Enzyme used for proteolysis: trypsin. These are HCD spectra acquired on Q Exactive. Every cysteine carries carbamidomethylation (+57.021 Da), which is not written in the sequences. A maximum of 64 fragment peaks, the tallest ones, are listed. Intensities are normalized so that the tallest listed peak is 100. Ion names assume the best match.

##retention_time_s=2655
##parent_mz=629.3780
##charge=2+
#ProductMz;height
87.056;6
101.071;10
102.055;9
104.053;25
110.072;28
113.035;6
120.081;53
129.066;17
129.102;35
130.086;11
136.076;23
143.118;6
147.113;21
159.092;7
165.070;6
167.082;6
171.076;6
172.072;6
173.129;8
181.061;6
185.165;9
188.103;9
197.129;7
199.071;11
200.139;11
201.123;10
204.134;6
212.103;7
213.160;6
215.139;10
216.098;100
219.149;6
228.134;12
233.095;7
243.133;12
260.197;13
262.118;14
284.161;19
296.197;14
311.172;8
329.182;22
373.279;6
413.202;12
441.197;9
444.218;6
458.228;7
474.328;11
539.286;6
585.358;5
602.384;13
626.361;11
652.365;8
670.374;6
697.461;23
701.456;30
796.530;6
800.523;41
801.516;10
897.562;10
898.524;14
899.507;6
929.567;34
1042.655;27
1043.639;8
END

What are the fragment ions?
216.098	b2+
800.523	y7+
129.102	y1-H2O+
929.567	y8+
701.456	y6+
1042.655	y9+
329.182	b3+
147.113	y1+
602.384	y5+
260.197	y2+
243.133	LE internal
228.134	NL internal
200.139	NL-CO internal
199.071	b2-NH3+
130.086	y1-NH3+
474.328	y4+
101.071	Q immonium
215.139	TI internal
188.103	a2+
441.197	b4-NH3+
102.055	E immonium
311.172	b3-H2O+
197.129	TI-H2O internal
458.228	b4+
373.279	y3+
87.056	N immonium
539.286	b5-H2O+
585.358	y5-NH3+

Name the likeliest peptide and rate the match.
TNLEVVQTILK (99%)